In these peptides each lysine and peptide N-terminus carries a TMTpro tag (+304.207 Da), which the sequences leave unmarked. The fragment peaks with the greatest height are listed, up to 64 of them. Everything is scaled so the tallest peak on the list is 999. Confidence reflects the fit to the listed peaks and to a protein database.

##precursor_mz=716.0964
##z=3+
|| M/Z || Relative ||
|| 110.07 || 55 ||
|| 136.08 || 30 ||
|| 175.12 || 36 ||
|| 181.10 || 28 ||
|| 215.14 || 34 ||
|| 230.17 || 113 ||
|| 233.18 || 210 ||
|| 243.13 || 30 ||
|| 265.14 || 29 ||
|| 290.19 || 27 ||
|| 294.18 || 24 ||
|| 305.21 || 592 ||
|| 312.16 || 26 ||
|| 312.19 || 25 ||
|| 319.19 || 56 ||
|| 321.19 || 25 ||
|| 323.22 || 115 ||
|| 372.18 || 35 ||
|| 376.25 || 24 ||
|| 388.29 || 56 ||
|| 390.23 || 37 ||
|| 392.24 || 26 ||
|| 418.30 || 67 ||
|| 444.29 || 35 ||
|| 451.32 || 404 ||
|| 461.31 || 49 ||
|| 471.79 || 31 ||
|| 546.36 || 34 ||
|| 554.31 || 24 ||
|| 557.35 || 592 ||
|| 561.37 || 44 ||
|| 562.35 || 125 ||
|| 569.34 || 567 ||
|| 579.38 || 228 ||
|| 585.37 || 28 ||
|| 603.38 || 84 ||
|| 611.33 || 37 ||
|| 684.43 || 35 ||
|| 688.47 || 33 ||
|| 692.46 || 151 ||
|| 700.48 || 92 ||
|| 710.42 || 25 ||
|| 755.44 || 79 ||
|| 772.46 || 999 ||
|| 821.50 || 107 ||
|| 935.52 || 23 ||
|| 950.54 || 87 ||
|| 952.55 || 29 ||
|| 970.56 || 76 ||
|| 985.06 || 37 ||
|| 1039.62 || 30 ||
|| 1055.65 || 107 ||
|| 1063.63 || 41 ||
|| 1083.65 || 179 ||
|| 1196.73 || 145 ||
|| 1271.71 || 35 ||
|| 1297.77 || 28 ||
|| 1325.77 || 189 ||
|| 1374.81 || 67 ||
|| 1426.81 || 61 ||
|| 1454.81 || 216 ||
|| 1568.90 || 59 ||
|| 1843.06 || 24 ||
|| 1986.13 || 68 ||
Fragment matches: internal TL 215.14, internal LE 243.13, y2++ 290.19, internal PTL-H2O 294.18, cleaved tag 305.21, internal PVD 312.16, internal PTL 312.19, internal LEE 372.18, y1+ 451.32, b1+ 461.31, internal PTLLE 554.31, y2-H2O+ 561.37, y2-NH3+ 562.35, y2+ 579.38, y3+ 692.46, precursor-NH3+++ 710.42, b4-NH3+ 755.44, b4+ 772.46, y4+ 821.50, y5+ 950.54, b6-H2O+ 952.55, b6+ 970.56, a7+ 1055.65, y6+ 1063.63, b7+ 1083.65, b8+ 1196.73, a9+ 1297.77, b9+ 1325.77, y9+ 1374.81, a10+ 1426.81, b10+ 1454.81
Best hit: RPVDPTLLEELQK
Match probability: 99%
Molecular formula: C84[13C]14H166N20[15N]4O28
Precursor mass error: +0.9 ppm
Intensity explained: 61%
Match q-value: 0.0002
Protein: WD repeat-containing protein 81 (Wdr81, Q5ND34)
Protein's organism: Mus musculus
Order not fixed by the main ion series: P2-D4, P5-T6

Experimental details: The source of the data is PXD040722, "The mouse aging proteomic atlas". Organism: Mus musculus. Sample details: strain: C57BL/6J; genotype: wild type; mixed in run: ages 6, 15, 24 and 30 months. Protein cleavage by trypsin. Note that the instrument was Orbitrap Fusion Lumos.